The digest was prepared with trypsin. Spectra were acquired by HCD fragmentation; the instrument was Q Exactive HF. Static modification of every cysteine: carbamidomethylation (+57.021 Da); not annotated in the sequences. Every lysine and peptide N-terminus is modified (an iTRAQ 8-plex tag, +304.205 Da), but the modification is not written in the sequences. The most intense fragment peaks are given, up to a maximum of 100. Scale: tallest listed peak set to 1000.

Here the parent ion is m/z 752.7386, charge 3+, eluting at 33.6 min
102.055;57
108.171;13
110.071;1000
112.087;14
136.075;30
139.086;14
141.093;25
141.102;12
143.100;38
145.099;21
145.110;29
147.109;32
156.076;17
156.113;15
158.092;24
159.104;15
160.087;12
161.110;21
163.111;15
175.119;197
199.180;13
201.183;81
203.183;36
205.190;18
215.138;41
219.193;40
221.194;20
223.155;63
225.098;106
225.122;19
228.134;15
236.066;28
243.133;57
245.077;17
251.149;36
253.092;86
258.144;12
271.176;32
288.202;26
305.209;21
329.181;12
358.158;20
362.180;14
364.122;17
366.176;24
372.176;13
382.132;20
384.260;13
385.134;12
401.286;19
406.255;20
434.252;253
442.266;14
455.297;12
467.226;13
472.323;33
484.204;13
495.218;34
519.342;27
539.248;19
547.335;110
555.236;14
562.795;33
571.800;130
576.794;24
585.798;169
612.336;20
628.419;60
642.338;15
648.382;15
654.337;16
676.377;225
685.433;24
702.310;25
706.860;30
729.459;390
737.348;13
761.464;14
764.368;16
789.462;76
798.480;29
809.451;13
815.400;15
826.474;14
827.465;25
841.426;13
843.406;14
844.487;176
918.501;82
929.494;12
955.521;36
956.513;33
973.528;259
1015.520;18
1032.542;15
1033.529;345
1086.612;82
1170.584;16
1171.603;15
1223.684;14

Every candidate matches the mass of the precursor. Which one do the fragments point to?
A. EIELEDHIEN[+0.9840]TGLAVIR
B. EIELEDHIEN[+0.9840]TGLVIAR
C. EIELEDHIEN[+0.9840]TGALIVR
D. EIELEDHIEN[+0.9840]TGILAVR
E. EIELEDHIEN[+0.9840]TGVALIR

E

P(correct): 99%
Marked peaks:
  175.119 y1
  288.202 y2
  401.286 y3
  472.323 y4
  628.419 y6
  729.459 y7
  844.487 y8
  973.528 y9
  1086.612 y10
  1223.684 y11
  612.336 y11^2
  434.252 b1
  547.335 b2
  676.377 b3
  789.462 b4
  918.501 b5
  1033.529 b6
  1170.584 b7
  585.798 b7^2
  642.338 b8^2
  706.860 b9^2
  764.368 b10^2
  843.406 b12^2
  158.092 y1-NH3
  271.176 y2-NH3
  384.260 y3-NH3
  455.297 y4-NH3
  826.474 y8-H2O
  827.465 y8-NH3
  955.521 y9-H2O
  956.513 y9-NH3
  1015.520 b6-H2O
  576.794 b7-H2O^2
  1032.542 b16-H2O^2
  406.255 a1
  519.342 a2
  648.382 a3
  761.464 a4
  215.138 int IE-CO
  223.155 int HI-CO
  225.098 int DH-CO
  225.122 int IE-H2O
  228.134 int GVA
  243.133 int IE
  245.077 int ED
  251.149 int HI
  253.092 int DH
  258.144 int TGV
  329.181 int TGVA
  358.158 int LED
  364.122 int EDH-H2O
  366.176 int DHI
  372.176 int ELE
  382.132 int EDH
  495.218 int LEDH
  102.055 imm. E
  110.071 imm. H
  112.087 imm. R-NH3
  305.209 intact tag